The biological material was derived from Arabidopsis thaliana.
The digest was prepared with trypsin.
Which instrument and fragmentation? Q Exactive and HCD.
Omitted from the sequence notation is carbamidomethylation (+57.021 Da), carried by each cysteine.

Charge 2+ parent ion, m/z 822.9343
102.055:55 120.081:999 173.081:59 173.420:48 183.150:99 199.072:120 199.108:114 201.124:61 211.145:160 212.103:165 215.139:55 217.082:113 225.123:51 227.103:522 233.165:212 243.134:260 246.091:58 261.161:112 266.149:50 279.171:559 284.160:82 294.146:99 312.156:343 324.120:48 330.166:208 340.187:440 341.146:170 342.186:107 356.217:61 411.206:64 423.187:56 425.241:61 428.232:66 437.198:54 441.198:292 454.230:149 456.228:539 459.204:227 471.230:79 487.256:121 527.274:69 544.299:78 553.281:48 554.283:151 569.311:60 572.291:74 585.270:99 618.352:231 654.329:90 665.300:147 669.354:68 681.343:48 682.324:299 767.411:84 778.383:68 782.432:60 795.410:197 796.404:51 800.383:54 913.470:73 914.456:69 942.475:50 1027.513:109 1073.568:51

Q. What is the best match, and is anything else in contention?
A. ESIELPLMNPELFL
Confidence in the match: 0.99
Close rivals: nothing close

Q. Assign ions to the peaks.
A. {"y2": 279.171, "y5": 618.352, "y9": 1073.568, "b2": 217.082, "b3": 330.166, "b4": 459.204, "b5": 572.291, "b6": 669.354, "b7": 782.432, "b8": 913.470, "b9": 1027.513, "y2-H2O": 261.161, "b2-H2O": 199.072, "b3-H2O": 312.156, "b4-H2O": 441.198, "b5-H2O": 554.283, "a1": 102.055, "a5": 544.299, "int(ELP)": 340.187, "int(NPE)": 341.146, "int(PLM)": 342.186, "int(IEL)": 356.217, "int(NPEL)": 454.230, "int(PLMN)": 456.228, "int(PELF)": 487.256, "int(PLMNP)": 553.281, "int(PLMNPE)": 682.324, "immonium F": 120.081}

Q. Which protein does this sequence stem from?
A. 26S proteasome regulatory subunit 10B homolog A (RPT4A, Q9SEI3), residues 153 to 166 (not unique: other genes encoding it, 4).

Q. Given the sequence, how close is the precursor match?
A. Calculation gives m/z 822.9313, hence an error of +3.6 ppm.